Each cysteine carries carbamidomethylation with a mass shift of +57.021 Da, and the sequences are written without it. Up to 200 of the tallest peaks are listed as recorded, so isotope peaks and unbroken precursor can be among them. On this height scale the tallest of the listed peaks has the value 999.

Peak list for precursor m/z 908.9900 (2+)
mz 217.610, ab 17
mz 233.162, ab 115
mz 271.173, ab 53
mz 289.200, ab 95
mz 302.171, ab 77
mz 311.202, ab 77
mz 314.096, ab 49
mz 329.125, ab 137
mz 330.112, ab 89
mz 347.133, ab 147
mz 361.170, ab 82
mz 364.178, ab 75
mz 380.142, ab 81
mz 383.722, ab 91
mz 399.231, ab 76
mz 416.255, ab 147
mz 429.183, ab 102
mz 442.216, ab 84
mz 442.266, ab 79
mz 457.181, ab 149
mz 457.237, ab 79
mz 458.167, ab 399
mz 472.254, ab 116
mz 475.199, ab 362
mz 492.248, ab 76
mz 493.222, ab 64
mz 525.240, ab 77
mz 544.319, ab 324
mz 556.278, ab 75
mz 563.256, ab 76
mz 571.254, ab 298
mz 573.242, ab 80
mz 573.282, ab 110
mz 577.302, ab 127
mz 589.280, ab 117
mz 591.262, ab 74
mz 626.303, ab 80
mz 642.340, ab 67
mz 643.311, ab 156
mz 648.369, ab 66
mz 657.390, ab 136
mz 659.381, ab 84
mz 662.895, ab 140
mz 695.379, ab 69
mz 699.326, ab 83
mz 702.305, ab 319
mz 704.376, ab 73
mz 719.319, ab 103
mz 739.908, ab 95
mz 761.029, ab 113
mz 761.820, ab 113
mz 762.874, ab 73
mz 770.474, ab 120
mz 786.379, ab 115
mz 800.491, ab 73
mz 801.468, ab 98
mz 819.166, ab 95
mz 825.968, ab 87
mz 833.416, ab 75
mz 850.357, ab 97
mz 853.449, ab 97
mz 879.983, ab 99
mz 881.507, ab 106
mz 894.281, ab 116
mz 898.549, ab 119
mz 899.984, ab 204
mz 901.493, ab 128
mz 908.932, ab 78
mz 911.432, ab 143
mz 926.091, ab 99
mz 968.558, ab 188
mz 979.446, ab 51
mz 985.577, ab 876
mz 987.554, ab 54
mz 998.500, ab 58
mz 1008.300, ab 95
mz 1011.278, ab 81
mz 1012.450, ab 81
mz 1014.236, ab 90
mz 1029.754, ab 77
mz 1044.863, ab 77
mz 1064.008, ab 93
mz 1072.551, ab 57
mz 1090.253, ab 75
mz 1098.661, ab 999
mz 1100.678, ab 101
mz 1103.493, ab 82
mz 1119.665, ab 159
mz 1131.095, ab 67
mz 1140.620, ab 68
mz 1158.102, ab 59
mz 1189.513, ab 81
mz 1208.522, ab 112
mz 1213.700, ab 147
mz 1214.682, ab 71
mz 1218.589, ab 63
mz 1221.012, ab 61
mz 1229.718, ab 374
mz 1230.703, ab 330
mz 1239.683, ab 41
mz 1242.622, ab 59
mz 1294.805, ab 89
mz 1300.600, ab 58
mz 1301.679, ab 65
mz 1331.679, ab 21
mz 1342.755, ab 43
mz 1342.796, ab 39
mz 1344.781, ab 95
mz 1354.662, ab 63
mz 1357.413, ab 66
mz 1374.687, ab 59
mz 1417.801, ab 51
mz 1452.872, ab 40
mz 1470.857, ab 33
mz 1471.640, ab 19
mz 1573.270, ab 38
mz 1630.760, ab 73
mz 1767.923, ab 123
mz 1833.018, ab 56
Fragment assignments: 271.17 y2-NH3 | 329.13 b3-H2O | 330.11 b3-NH3 | 347.13 b3 | 399.23 y3-NH3 | 416.26 y3 | 442.27 int. LSQL | 457.18 b4-H2O | 458.17 b4-NH3 | 475.20 b4 | 544.32 y4 | 571.25 b5-NH3 | 657.39 y5 | 662.90 y11-H2O^2+ | 702.31 b6-NH3 | 719.32 b6 | 770.47 y6 | 881.51 y7-NH3 | 898.55 y7 | 899.98 precursor-H2O^2+ | 968.56 y8-NH3 | 985.58 y8 | 1098.66 y9 | 1229.72 y10 | 1342.80 y11 | 1470.86 y12
Proposed sequence: QSMQLMLSQLIQQLR
Est. probability: 99%
Modified residues: none
Chemical formula: C77H137N23O23S2
Theoretical neutral mass: 1815.9699 Da
Matched intensity: 43%
Backbone bonds with an ion: 10 of 14
Protein match: Conserved oligomeric Golgi complex subunit 8 (Cog8, Q9JJA2)
Location: 209-223
Measured neutral mass: 1815.965 Da

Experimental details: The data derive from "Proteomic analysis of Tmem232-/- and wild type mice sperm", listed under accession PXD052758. Organism: Mus musculus. The sample: material: sperm from caudal epididymis; time: 8 weeks old; multiplexed genotypes: Tmem232 knockout and wild type. Proteolytic enzyme: trypsin. What were the spectra measured on? timsTOF Pro. The software merged each recognised isotope cluster into one peak at charge 1.